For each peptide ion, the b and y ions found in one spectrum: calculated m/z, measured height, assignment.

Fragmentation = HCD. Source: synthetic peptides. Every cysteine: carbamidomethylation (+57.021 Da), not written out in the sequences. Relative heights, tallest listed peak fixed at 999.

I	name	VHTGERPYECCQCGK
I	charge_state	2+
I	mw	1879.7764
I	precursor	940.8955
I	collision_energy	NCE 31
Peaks
  m/z=147.113, abundance=66, assignment=y1
  m/z=204.134, abundance=238, assignment=y2
  m/z=237.135, abundance=999, assignment=b2
  m/z=338.182, abundance=263, assignment=b3
  m/z=364.165, abundance=616, assignment=y3
  m/z=492.223, abundance=98, assignment=y4
  m/z=524.246, abundance=66, assignment=b5
  m/z=652.254, abundance=133, assignment=y5
  m/z=680.347, abundance=317, assignment=b6
  m/z=759.317, abundance=140, assignment=b12(2+)
  m/z=812.285, abundance=229, assignment=y6
  m/z=822.832, abundance=448, assignment=y13(2+)
  m/z=839.332, abundance=166, assignment=b13(2+)
  m/z=867.843, abundance=60, assignment=b14(2+)
  m/z=891.361, abundance=437, assignment=y14(2+)
  m/z=940.464, abundance=145, assignment=b8
  m/z=1069.506, abundance=302, assignment=b9
  m/z=1201.443, abundance=232, assignment=y9
  m/z=1229.537, abundance=91, assignment=b10
  m/z=1357.545, abundance=144, assignment=y10
  m/z=1389.567, abundance=80, assignment=b11
  m/z=1517.626, abundance=255, assignment=b12
  m/z=1543.609, abundance=192, assignment=y12
  m/z=1644.656, abundance=284, assignment=y13

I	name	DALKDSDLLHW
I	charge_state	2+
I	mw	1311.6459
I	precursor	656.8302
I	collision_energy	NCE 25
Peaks
  m/z=187.071, abundance=110, assignment=b2
  m/z=205.097, abundance=71, assignment=y1
  m/z=300.155, abundance=81, assignment=b3
  m/z=342.156, abundance=539, assignment=y2
  m/z=428.250, abundance=28, assignment=b4
  m/z=429.714, abundance=7, assignment=b8(2+)
  m/z=455.240, abundance=64, assignment=y3
  m/z=507.256, abundance=256, assignment=y8(2+)
  m/z=543.277, abundance=106, assignment=b5
  m/z=554.785, abundance=999, assignment=b10(2+)
  m/z=563.798, abundance=517, assignment=y9(2+)
  m/z=568.324, abundance=122, assignment=y4
  m/z=599.317, abundance=235, assignment=y10(2+)
  m/z=630.309, abundance=29, assignment=b6
  m/z=683.351, abundance=26, assignment=y5
  m/z=745.336, abundance=146, assignment=b7
  m/z=770.383, abundance=100, assignment=y6
  m/z=858.420, abundance=95, assignment=b8
  m/z=885.410, abundance=446, assignment=y7
  m/z=971.504, abundance=509, assignment=b9
  m/z=1013.505, abundance=246, assignment=y8
  m/z=1108.563, abundance=62, assignment=b10
  m/z=1126.589, abundance=36, assignment=y9

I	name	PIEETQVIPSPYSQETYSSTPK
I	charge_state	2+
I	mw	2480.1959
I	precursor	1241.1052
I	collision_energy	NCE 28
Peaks
  m/z=211.144, abundance=33, assignment=b2
  m/z=244.166, abundance=54, assignment=y2
  m/z=340.187, abundance=102, assignment=b3
  m/z=345.213, abundance=12, assignment=y3
  m/z=432.245, abundance=9, assignment=y4
  m/z=469.229, abundance=182, assignment=b4
  m/z=519.277, abundance=28, assignment=y5
  m/z=570.277, abundance=105, assignment=b5
  m/z=682.341, abundance=37, assignment=y6
  m/z=698.336, abundance=288, assignment=b6
  m/z=783.388, abundance=28, assignment=y7
  m/z=797.404, abundance=595, assignment=b7
  m/z=910.488, abundance=408, assignment=b8
  m/z=1007.541, abundance=16, assignment=b9
  m/z=1040.490, abundance=13, assignment=y9
  m/z=1094.573, abundance=24, assignment=b10
  m/z=1127.521, abundance=37, assignment=y10
  m/z=1387.638, abundance=100, assignment=y12
  m/z=1474.670, abundance=32, assignment=y13
  m/z=1571.722, abundance=999, assignment=y14
  m/z=1684.807, abundance=189, assignment=y15
  m/z=1783.875, abundance=38, assignment=y16

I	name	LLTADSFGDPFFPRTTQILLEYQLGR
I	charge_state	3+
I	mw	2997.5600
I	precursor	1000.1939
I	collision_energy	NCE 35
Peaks
  m/z=175.119, abundance=66, assignment=y1
  m/z=227.175, abundance=189, assignment=b2
  m/z=232.140, abundance=14, assignment=y2
  m/z=328.223, abundance=62, assignment=b3
  m/z=345.224, abundance=17, assignment=y3
  m/z=496.282, abundance=18, assignment=y8(2+)
  m/z=514.287, abundance=14, assignment=b5
  m/z=636.346, abundance=68, assignment=y5
  m/z=765.389, abundance=37, assignment=y6
  m/z=844.478, abundance=141, assignment=y14(2+)
  m/z=878.473, abundance=36, assignment=y7
  m/z=918.012, abundance=31, assignment=y15(2+)
  m/z=991.547, abundance=56, assignment=y16(2+)
  m/z=991.557, abundance=56, assignment=y8
  m/z=1040.073, abundance=999, assignment=y17(2+)
  m/z=1097.586, abundance=29, assignment=y18(2+)
  m/z=1126.097, abundance=97, assignment=y19(2+)
  m/z=1199.631, abundance=71, assignment=y20(2+)
  m/z=1243.147, abundance=103, assignment=y21(2+)
  m/z=1300.661, abundance=87, assignment=y22(2+)
  m/z=1327.679, abundance=17, assignment=b23(2+)
  m/z=1336.179, abundance=45, assignment=y23(2+)

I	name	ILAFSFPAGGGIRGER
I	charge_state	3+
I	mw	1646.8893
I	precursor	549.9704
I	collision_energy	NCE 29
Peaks
  m/z=175.119, abundance=18, assignment=y1
  m/z=227.175, abundance=167, assignment=b2
  m/z=298.213, abundance=58, assignment=b3
  m/z=361.183, abundance=3, assignment=y3
  m/z=401.220, abundance=10, assignment=y8(2+)
  m/z=436.738, abundance=3, assignment=y9(2+)
  m/z=445.281, abundance=4, assignment=b4
  m/z=485.265, abundance=164, assignment=y10(2+)
  m/z=532.313, abundance=2, assignment=b5
  m/z=558.799, abundance=97, assignment=y11(2+)
  m/z=602.315, abundance=301, assignment=y12(2+)
  m/z=675.849, abundance=333, assignment=y13(2+)
  m/z=679.381, abundance=2, assignment=b6
  m/z=711.368, abundance=999, assignment=y14(2+)
  m/z=744.411, abundance=2, assignment=y7
  m/z=767.910, abundance=145, assignment=y15(2+)
  m/z=801.433, abundance=4, assignment=y8
  m/z=872.470, abundance=1, assignment=y9
  m/z=969.522, abundance=11, assignment=y10
  m/z=1203.623, abundance=2, assignment=y12